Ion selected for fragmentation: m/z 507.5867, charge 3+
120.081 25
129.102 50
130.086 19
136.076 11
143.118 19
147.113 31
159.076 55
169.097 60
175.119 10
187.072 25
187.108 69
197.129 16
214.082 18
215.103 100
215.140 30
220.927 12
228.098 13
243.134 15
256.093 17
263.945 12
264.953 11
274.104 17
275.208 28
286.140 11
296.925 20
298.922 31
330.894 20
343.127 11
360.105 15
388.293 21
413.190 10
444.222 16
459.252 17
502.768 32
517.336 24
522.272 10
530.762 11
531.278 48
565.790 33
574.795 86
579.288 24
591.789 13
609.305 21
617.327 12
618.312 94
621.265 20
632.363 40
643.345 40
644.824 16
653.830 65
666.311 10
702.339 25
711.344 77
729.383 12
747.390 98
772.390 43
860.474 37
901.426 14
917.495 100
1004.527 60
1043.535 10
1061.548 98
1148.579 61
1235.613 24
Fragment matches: 147.11: y1 +K, 275.21: y2 +K, 388.29: y3 +L, 517.34: y4 +E, 632.36: y5 +D, 747.39: y6 +D, 860.47: y7 +L, 917.50: y8 +G, 459.25: y8++, 1004.53: y9 +S, 502.77: y9++, 1061.55: y10 +G, 531.28: y10++, 1148.58: y11 +S, 574.80: y11++, 1235.61: y12 +S, 618.31: y12++, 653.83: y13++ +A, 711.34: y14++ +D, 215.10: b2 +VD, 286.14: b3 +A, 129.10: y1-H2O, 130.09: y1-NH3, 729.38: y6-H2O, 1043.54: y10-H2O, 522.27: y10-H2O++, 565.79: y11-H2O++, 609.31: y12-H2O++, 644.82: y13-H2O++, 702.34: y14-H2O++, 187.11: a2, 159.08: internal AS, 187.07: internal DA, 215.14: internal EL-CO, 243.13: internal EL, 256.09: internal DAS-H2O, 274.10: internal DAS, 360.11: internal DDE
Best hit: VDASSGSGLDDELKK, near certain
Calculated monoisotopic mass: 1519.7366 Da
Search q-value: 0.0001
Neutral mass: 1519.738 Da
Order not shown by the fragments: none

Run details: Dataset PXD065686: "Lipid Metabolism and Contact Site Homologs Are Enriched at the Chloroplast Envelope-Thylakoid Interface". The specimen is from Lathyrus oleraceus. The sample: material: chloroplast membrane fraction; extract: sucrose gradient membrane fraction, in-gel tryptic digest. Peptides were generated by digestion with trypsin. Analysis was carried out on Orbitrap Eclipse.